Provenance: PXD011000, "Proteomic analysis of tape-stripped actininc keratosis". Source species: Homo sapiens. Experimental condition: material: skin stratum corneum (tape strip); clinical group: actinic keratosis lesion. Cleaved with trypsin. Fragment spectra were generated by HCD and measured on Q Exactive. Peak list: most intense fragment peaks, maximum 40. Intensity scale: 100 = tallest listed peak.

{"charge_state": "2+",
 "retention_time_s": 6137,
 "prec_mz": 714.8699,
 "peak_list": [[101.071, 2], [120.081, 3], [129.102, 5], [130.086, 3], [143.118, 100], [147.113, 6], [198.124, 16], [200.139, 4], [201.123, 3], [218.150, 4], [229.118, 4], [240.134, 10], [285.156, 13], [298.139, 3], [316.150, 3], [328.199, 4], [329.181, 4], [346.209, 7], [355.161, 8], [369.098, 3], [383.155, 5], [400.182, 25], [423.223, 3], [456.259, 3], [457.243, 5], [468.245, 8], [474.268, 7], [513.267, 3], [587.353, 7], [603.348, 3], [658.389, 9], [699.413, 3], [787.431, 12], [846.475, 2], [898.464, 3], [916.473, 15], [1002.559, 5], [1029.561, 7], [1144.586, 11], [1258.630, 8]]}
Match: (cam)-LNDLEEALQQAK
Confidence: 0.80
Competing matches: -
Neutral mass: 1427.725 Da
Marked peaks: 147.11 = y1; 218.15 = y2; 346.21 = y3; 474.27 = y4; 587.35 = y5; 658.39 = y6; 787.43 = y7; 916.47 = y8; 1029.56 = y9; 1144.59 = y10; 1258.63 = y11; 285.16 = b2; 400.18 = b3; 513.27 = b4; 129.10 = y1-H2O; 130.09 = y1-NH3; 200.14 = y2-H2O; 201.12 = y2-NH3; 328.20 = y3-H2O; 329.18 = y3-NH3; 456.26 = y4-H2O; 457.24 = y4-NH3; 898.46 = y8-H2O; 383.16 = b3-NH3; 143.12 = a1; 229.12 = DL internal; 101.07 = Imm-Q